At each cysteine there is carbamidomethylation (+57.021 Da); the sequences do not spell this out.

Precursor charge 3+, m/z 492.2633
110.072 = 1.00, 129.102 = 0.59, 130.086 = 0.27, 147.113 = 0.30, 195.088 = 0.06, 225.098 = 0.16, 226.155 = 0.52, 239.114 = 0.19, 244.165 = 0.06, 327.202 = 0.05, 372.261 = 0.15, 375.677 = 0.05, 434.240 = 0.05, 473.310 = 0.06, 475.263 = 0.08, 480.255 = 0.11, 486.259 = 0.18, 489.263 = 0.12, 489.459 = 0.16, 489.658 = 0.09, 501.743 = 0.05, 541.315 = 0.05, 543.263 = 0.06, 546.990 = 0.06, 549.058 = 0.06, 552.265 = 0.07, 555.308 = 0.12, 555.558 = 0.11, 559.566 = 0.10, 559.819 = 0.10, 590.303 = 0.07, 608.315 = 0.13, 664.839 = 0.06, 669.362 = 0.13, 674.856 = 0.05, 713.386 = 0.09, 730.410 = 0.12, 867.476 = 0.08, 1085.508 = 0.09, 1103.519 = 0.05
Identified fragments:
  147.113 y1 +K
  372.261 y3 +PK
  473.310 y4 +T
  730.410 y6 +QE
  867.476 y7 +H
  434.240 y7++
  669.362 y11++
  239.114 b2 +HT
  480.255 b4 +LQ
  608.315 b5 +Q
  501.743 b8++ +HQE
  1103.519 b9 +T
  552.265 b9++
  664.839 b11++ +PK
  129.102 y1-H2O
  130.086 y1-NH3
  713.386 y6-NH3
  489.263 y8-H2O++
  590.303 b5-H2O
  1085.508 b9-H2O
  543.263 b9-H2O++
  486.259 parent-H2O+++
  226.155 PK internal
  327.202 TPK internal
  110.072 H immonium
Proposed peptide: HTLQQHQETPKK 0.99
Modified residues: none
Theoretical neutral mass: 1473.7688 Da
Cleavages seen: 8 of 11
Protein match: FMR1-interacting protein NUFIP2 (NUFIP2, Q7Z417)
Protein's organism: Homo sapiens
Order not fixed by the main ion series: L3-Q4, Q7-E8, P10-K11

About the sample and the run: The analysed material came from Homo sapiens. Conditions of this sample: strain: U2OS; treatment: untreated; time: 0 h; extract: His10-SUMO-2 conjugate purification (denaturing). Digestion was done with trypsin. MS2 fragmentation method: HCD.